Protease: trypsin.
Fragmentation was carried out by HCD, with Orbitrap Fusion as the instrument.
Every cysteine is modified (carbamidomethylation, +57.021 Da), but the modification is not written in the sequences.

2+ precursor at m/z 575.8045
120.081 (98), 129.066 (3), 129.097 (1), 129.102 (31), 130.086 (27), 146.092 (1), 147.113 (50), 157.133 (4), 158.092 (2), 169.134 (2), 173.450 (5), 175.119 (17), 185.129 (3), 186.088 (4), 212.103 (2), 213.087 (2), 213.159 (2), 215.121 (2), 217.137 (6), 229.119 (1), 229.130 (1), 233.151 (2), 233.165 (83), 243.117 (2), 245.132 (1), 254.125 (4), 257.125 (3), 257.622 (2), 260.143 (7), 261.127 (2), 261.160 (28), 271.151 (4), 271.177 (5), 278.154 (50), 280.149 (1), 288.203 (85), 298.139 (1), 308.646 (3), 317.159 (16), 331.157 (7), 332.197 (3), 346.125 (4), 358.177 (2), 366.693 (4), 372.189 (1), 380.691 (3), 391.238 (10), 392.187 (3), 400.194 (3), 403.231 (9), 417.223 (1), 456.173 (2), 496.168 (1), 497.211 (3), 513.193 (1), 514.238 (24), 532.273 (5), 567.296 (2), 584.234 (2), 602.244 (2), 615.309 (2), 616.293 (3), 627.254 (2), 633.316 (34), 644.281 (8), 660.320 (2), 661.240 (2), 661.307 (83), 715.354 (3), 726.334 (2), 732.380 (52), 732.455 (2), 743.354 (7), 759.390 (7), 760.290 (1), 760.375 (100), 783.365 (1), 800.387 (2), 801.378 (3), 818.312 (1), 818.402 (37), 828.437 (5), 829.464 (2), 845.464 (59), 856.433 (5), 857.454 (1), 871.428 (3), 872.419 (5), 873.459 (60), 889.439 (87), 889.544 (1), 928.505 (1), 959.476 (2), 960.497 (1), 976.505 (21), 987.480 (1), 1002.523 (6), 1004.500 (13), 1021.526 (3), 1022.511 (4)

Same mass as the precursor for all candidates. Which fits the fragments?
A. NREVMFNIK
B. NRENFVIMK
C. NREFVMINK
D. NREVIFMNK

B

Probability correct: 0.99
Fragment assignments: {"760.375": "b6", "120.081": "F immonium", "661.307": "b5", "873.459": "b7", "845.464": "a7", "732.380": "a6", "147.113": "y1", "278.154": "y2", "129.102": "y1-H2O", "130.086": "y1-NH3", "514.238": "b4", "976.505": "a8", "1004.500": "b8", "391.238": "y3", "644.281": "b5-NH3", "331.157": "b5++", "743.354": "b6-NH3", "260.143": "y2-H2O", "217.137": "int IM-CO", "856.433": "b7-NH3", "254.125": "b2-NH3", "271.151": "b2", "497.211": "b4-NH3", "400.194": "b3", "380.691": "b6++", "213.159": "int VI", "567.296": "precursor-NH3++", "261.127": "y2-NH3", "257.622": "b4++", "245.132": "int IM", "987.480": "b8-NH3"}
Likely co-fragmented peptide: FLAGQTEDIR (2+, m/z 575.30): y1 175.119, b2 261.160, y2 288.203, b3 332.197, y3 403.231, y4 532.273, y5 633.316, y7 818.402, y8 889.439, y9 1002.523